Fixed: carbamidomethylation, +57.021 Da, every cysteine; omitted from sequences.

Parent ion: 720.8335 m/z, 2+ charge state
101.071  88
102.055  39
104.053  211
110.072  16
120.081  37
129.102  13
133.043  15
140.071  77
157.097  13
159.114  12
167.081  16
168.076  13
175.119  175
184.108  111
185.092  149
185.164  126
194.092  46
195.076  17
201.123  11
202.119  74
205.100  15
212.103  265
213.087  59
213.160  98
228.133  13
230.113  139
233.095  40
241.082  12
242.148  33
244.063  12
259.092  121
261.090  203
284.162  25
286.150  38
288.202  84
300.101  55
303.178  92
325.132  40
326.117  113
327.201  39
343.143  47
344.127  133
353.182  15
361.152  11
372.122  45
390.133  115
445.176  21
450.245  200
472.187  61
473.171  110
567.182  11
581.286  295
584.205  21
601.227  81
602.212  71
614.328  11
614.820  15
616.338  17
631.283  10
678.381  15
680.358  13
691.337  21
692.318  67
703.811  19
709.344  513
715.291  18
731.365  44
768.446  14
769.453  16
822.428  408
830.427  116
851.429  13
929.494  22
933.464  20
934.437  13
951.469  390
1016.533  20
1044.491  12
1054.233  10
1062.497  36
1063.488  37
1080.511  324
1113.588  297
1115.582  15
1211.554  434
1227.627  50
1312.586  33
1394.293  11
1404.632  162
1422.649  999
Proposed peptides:
* QTMEEIQMFQR: confident, 99%
Theoretical neutral mass: 1439.6537 Da
Precursor mass error: -0.9 ppm
Explained intensity: 62%
Bonds covered: 9 of 10
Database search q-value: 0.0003
From protein: Uncharacterized protein (NEMVEDRAFT_v1g243880, A7SA31)
Position in protein: 239-249
Order not fixed by the main ion series: Q1-T2
Peak identities:
y(1)	175.119
y(2)	303.178
y(3)	450.245
y(4)	581.286
y(5)	709.344
y(6)	822.428
y(7)	951.469
y(8)	1080.511
y(9)	1211.554
b(2)	230.113
b(3)	361.152
y(2)-NH3	286.150
y(5)-NH3	692.318
y(7)-H2O	933.464
y(7)-NH3	934.437
y(8)-H2O	1062.497
y(8)-NH3	1063.488
b(2)-H2O	212.103
b(2)-NH3	213.087
b(3)-H2O	343.143
b(3)-NH3	344.127
b(4)-H2O	472.187
b(4)-NH3	473.171
b(5)-H2O	601.227
b(5)-NH3	602.212
b(6)-NH3	715.291
a(1)	101.071
a(2)	202.119
int TM-CO	205.100
int TM	233.095
int EE-H2O	241.082
int IQ	242.148
int EE	259.092
int ME	261.090
int MEE-H2O	372.122
int MEE	390.133
immonium E	102.055
immonium M	104.053
immonium F	120.081

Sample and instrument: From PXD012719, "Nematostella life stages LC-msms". Source species: Nematostella vectensis. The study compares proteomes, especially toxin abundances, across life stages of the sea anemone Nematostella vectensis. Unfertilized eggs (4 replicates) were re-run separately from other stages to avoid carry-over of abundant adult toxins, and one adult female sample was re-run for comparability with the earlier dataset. Proteolytic enzyme: trypsin. Spectrometer: Q Exactive. The peak lists were processed by MaxQuant, which moves fragments of known charge to their 1+ m/z.